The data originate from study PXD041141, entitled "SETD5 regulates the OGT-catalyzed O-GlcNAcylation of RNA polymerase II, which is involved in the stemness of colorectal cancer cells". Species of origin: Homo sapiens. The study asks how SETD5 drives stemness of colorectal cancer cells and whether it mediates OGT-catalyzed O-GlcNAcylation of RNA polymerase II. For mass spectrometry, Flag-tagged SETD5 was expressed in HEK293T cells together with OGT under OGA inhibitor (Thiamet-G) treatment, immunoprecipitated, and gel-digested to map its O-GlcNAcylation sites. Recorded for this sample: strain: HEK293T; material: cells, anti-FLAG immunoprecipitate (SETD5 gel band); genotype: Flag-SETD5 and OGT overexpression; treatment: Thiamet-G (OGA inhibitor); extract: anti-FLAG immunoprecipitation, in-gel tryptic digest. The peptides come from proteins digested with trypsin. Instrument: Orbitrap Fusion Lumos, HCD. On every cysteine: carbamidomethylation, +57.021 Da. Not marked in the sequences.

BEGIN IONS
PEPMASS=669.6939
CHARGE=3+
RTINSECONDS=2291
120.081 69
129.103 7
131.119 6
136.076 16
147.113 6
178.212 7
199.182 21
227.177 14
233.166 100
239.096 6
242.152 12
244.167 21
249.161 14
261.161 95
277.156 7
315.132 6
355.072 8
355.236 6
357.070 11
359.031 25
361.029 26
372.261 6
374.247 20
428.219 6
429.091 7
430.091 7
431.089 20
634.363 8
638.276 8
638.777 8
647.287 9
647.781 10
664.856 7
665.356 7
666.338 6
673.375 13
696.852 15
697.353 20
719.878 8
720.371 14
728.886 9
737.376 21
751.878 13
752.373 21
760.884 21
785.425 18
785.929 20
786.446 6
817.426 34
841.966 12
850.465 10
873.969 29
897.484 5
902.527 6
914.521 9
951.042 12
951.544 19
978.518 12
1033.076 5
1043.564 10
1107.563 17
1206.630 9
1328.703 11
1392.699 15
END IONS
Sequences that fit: {"FLILQGEVEQIAM[Oxidation]M[Oxidation]KPK": 0.99}
Theoretical neutral mass: 2006.0581 Da; Mass error: +0.9 ppm; Backbone bonds with an ion: 13 of 16; Protein match: Structural maintenance of chromosomes protein 4 (SMC4, Q9NTJ3); Precursor neutral mass: 2006.060 Da; Order not shown by the fragments: F1-L2, G6-E7
Annotated peaks: [(147.113, "y1 +K"), (244.167, "y2 +P"), (372.261, "y3 +K"), (666.338, "y5 +M[Oxidation]M[Oxidation]"), (737.376, "y6 +A"), (850.465, "y7 +I"), (978.518, "y8 +Q"), (1107.563, "y9 +E"), (1206.630, "y10 +V"), (1392.699, "y12 +GE"), (696.852, "y12++"), (760.884, "y13++ +Q"), (817.426, "y14++ +L"), (873.969, "y15++ +I"), (261.161, "b2 +FL"), (374.247, "b3 +I"), (129.103, "y1-H2O"), (355.236, "y3-NH3"), (673.375, "y6-CH4SO"), (914.521, "y8-CH4SO"), (1043.564, "y9-CH4SO"), (1328.703, "y12-CH4SO"), (664.856, "y12-CH4SO++"), (728.886, "y13-CH4SO++"), (751.878, "y13-H2O++"), (752.373, "y13-NH3++"), (785.425, "y14-CH4SO++"), (841.966, "y15-CH4SO++"), (233.166, "a2"), (199.182, "internal LI-CO"), (227.177, "internal LI"), (242.152, "internal LQ"), (315.132, "internal QGE"), (428.219, "internal LQGE"), (120.081, "imm(F)"), (665.356, "y12-CH4SO++ isotope"), (697.353, "y12++ isotope"), (785.929, "y14-CH4SO++ isotope")]